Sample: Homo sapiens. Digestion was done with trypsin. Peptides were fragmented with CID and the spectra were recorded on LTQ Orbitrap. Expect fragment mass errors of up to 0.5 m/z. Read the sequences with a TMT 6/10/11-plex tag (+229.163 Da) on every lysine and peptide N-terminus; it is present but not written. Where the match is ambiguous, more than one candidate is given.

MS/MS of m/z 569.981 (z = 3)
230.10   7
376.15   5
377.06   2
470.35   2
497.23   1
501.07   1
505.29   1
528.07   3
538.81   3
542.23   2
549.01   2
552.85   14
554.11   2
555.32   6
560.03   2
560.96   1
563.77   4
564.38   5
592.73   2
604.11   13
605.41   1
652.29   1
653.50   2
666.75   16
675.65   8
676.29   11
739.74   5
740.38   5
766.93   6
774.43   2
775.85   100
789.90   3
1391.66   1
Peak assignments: 376.15 y1, 604.11 y3, 542.23 y8²⁺, 592.73 y9²⁺, 552.85 b8²⁺, 666.75 b10²⁺ or y10²⁺
Best candidate: FFTGSLAEVEK + a sodium ion in place of a proton (+21.982 Da) (site open) - 90%
Source protein: E3 ubiquitin-protein ligase TRIM32 (TRIM32, Q13049)
Position in protein: 205-215
Precursor neutral mass: 1706.921 Da